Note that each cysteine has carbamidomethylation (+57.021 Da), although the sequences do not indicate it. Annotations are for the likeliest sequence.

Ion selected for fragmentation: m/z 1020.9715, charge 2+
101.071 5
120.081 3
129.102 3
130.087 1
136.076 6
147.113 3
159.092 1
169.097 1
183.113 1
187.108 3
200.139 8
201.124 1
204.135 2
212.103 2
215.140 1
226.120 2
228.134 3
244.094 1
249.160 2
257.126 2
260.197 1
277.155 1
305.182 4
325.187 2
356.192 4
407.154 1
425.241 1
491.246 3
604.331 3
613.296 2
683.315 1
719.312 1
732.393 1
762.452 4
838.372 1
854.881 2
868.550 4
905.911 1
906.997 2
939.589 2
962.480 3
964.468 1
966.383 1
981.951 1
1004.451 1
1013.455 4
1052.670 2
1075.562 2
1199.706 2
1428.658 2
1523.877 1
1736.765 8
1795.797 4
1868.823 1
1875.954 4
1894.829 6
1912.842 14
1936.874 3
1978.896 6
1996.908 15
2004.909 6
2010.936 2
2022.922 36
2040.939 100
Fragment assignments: y1 +K at 147.113; y2 +G at 204.135; y3 +T at 305.182; y5 +GE at 491.246; y6 +L at 604.331; y7 +Q at 732.393; y9 +TE at 962.480; y10 +L at 1075.562; y13 +ISD(ca) at 1428.658; b2 +NL at 228.134; b3 +Q at 356.192; b5 +QE at 613.296; b8 +ISD(ca) at 966.383; b15 at 1736.765; b17 +TG at 1894.829; y1-H2O at 129.102; y1-NH3 at 130.087; y2-NH3 at 187.108; y16-H2O at 1795.797; a2 at 200.139; p at 2040.939; immonium Q at 101.071
Likeliest peptide: NLQQEISDLTEQLGETGK and a calcium ion in place of two protons (+37.947 Da), position not fixed by the fragments, probability 45%; NLQQEISDLTEQIGETGK + a calcium ion in place of two protons (+37.947 Da) (site open), probability 45%
Measured neutral mass: 2039.928 Da

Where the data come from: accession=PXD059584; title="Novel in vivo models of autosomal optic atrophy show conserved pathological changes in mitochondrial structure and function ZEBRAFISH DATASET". The sample is from Danio rerio. Sample conditions: material: larval heads. Protein cleavage by trypsin. The instrument used was Q Exactive. Where isotope peaks gave a fragment's charge, it was converted to its singly charged m/z.